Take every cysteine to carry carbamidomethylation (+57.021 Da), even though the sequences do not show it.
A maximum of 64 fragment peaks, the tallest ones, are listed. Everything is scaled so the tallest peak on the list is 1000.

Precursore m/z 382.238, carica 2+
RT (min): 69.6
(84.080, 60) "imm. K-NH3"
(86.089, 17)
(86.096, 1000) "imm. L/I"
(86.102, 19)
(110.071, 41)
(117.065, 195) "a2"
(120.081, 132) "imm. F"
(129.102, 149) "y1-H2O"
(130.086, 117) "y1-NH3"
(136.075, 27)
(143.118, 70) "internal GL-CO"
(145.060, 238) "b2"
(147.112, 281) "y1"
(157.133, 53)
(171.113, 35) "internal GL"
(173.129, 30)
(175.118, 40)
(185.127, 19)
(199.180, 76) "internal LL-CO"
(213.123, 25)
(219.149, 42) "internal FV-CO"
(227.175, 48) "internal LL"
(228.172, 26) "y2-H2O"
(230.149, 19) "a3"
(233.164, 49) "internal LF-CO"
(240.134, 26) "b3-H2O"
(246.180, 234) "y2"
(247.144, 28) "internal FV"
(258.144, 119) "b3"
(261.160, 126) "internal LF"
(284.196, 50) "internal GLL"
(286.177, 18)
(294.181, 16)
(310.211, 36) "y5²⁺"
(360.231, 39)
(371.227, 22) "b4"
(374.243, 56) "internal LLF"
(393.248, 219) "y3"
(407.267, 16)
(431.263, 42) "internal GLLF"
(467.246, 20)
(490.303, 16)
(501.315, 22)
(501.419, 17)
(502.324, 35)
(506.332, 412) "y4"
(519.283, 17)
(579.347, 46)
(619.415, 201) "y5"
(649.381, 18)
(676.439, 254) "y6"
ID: SGLLFVK (0.99)
Modified residues: none; Elemental formula: C37H62N8O9; Matched intensity: 89%; Backbone bonds with an ion: 6 of 6; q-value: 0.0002; Protein: Ribonuclease H2 subunit B (Rnaseh2b, A0A061IKH0); Protein positions: 32-38; Protein's organism: Cricetulus griseus; Order not shown by the fragments: none

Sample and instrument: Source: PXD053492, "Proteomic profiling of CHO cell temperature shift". Source organism: Cricetulus griseus. Proteins were cut into peptides with trypsin. MS2 spectra: HCD, acquired on Orbitrap Eclipse.